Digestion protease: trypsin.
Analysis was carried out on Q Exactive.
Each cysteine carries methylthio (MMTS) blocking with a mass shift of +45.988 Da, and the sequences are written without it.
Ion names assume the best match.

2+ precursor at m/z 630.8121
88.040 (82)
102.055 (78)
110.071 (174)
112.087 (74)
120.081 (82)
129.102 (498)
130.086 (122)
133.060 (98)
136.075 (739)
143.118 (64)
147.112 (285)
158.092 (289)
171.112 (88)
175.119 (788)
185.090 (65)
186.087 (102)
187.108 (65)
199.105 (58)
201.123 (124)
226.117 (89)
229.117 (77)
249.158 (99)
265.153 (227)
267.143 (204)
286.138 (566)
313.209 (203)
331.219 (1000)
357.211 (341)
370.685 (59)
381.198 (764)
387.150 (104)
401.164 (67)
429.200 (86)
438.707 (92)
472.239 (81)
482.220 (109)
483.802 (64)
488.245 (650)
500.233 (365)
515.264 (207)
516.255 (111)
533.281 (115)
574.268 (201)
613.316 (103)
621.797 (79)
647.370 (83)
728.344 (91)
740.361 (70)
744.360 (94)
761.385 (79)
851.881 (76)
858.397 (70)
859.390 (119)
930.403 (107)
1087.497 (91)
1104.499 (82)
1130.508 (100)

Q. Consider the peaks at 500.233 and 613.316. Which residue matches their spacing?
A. Gap 113.083: leucine or isoleucine (L/I), residue mass 113.084.

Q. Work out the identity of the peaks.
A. {"y1 +R": 175.12, "y2 +R": 331.22, "y4 +SD": 533.28, "y6 +ID": 761.39, "y6++": 381.20, "y7++ +D": 438.71, "y8++ +V": 488.25, "y10++ +GD": 574.27, "b2 +IG": 171.11, "b3 +D": 286.14, "b5 +VD": 500.23, "b6 +I": 613.32, "b7 +D": 728.34, "b9 +SD": 930.40, "y1-NH3": 158.09, "y2-H2O": 313.21, "y4-H2O": 515.26, "y4-NH3": 516.26, "y6-NH3": 744.36, "y7-H2O": 858.40, "y7-NH3": 859.39, "y10-NH3": 1130.51, "b5-H2O": 482.22, "a2": 143.12, "a5": 472.24, "DI-CO internal": 201.12, "DI internal": 229.12, "GDVD internal": 387.15, "imm(D)": 88.04, "imm(R-NH3)": 112.09}

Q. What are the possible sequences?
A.
1. IGDVDIDSDRR 99%

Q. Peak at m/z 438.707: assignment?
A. It is y7++ at m/z 438.707: the last 7 residues (DIDSDRR), charge 2+.

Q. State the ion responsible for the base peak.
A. m/z 331.219 is labelled y2, which refers to the last 2 residues (RR), charge 1+.